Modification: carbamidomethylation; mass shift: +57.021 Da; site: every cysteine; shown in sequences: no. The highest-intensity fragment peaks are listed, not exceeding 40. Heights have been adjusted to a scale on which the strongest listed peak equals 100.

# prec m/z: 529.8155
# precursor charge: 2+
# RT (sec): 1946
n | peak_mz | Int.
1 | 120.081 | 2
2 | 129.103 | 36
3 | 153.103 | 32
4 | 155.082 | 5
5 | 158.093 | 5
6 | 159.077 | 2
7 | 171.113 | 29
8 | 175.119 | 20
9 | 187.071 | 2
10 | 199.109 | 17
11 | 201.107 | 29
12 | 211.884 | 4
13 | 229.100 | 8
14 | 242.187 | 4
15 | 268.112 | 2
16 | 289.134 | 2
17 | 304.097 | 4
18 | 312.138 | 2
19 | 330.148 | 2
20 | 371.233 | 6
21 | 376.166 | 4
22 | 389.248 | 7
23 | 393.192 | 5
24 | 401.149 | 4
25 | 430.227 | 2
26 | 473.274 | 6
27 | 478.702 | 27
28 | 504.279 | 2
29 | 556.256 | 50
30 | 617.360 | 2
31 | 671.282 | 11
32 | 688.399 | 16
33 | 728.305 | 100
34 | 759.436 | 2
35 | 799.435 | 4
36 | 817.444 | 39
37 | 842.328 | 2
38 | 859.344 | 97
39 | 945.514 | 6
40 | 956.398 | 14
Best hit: LKEAIDLTR
Confidence in the match: firm, 99%
Other candidates: n/a
Mods: none | Chemical formula: C46H83N13O15 | Calculated monoisotopic mass: 1057.6132 Da | Mass error: +3.1 ppm | Intensity explained: 18% | Bonds covered: 7 of 8 | From protein: phosphoserine transaminase (serC, Q57BJ3) | Position in protein: 50-58 | Organism: Brucella abortus | Measured neutral mass: 1057.616 Da | Stretches of unproven order: L7-T8
Peak annotations: 175.119 is y1, 389.248 is y3, 504.279 is y4, 617.360 is y5, 688.399 is y6, 817.444 is y7, 473.274 is y8²⁺, 242.187 is b2, 371.233 is b3, 158.093 is y1-NH3, 799.435 is y7-H2O
Probably co-isolated: TPMGDYSMR/2 at m/z 529.23, with 199.109 is b2, 330.148 is b3, 393.192 is y3, 556.256 is y4, 671.282 is y5, 728.305 is y6, 859.344 is y7, 956.398 is y8

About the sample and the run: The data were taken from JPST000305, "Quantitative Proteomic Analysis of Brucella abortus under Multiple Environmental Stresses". Species of origin: Brucella abortus. Recorded for this sample: strain: 104-M; material: cells. Proteolysis: trypsin. The data come from Q Exactive.